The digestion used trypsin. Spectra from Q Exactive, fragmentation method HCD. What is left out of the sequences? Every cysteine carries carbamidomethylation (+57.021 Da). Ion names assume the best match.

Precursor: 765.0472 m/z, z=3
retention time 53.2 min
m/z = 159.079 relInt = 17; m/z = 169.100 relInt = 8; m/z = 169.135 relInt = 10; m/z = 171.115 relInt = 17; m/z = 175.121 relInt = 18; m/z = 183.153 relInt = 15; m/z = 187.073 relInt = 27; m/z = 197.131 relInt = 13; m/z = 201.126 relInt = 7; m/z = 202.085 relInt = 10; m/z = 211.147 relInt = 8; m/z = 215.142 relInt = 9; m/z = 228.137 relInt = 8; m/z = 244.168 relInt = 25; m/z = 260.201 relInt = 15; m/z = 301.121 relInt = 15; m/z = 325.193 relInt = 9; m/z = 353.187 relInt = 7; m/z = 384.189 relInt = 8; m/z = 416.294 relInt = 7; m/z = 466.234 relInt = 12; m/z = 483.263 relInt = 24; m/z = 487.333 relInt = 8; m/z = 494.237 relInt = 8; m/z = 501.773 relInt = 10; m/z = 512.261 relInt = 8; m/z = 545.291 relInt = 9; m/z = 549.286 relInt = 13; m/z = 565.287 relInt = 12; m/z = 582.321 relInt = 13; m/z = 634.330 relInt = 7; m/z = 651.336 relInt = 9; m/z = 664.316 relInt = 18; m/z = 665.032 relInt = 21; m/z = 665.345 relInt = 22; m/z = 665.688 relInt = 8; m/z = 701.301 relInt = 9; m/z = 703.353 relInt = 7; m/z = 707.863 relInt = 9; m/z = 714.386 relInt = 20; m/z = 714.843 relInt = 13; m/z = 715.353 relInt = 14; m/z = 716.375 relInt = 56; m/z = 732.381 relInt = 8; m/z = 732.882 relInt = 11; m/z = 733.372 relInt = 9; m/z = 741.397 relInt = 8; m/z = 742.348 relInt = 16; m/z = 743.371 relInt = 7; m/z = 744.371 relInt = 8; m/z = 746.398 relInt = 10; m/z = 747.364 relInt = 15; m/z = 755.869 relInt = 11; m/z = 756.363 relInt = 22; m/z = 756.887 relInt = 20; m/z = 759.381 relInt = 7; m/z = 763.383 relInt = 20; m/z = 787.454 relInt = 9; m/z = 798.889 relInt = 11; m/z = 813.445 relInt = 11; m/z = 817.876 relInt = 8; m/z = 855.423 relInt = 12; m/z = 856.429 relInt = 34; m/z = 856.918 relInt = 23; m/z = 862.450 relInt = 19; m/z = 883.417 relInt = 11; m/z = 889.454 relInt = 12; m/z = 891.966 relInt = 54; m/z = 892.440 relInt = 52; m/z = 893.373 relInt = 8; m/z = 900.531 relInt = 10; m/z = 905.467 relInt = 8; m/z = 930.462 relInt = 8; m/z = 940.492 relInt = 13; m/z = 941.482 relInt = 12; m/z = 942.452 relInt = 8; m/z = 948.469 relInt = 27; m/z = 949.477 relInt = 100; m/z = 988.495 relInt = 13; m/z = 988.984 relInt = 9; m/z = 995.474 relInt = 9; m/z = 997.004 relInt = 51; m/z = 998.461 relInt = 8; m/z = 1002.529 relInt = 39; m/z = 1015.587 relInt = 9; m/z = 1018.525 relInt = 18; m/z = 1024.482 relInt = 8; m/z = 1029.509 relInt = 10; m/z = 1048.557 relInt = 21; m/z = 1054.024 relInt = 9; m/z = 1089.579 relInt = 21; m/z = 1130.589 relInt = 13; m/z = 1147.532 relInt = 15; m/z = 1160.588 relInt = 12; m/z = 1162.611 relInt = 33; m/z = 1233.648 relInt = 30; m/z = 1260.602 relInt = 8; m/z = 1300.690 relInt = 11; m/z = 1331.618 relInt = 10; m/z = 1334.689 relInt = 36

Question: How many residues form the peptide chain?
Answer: Peptide length = 22 residues.

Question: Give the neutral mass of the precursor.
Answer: 2292.120 Da, where the mass equals 3 times (m/z − 1.00728).

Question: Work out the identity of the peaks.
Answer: {"260.201": "y2 +LK", "416.294": "y4 +GV", "487.333": "y5 +A", "244.168": "y5^2", "787.454": "y8 +NSV", "1015.587": "y10 +DI", "741.397": "y14^2", "798.889": "y15^2 +D", "856.429": "y16^2 +D", "948.469": "y18^2 +LA", "997.004": "y19^2 +P", "1054.024": "y20^2 +N", "187.073": "b2 +GE", "301.121": "b3 +N", "732.381": "y14-18^2", "732.882": "y14-17^2", "883.417": "y17-17^2", "988.495": "y19-17^2", "494.237": "b5-17", "159.079": "a2", "759.381": "precursor-17^3"}

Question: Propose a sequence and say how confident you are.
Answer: GENPLADDQSNHDINSVAGVLK
Match probability: 0.90
Probably co-isolated: VPTANVSVVDLTCR (2+), giving y1 175.121, b2 197.131, b5 483.263, y4 549.286, y5 664.316, y6 763.383, y7 862.450, y9 1048.557, y12 1334.689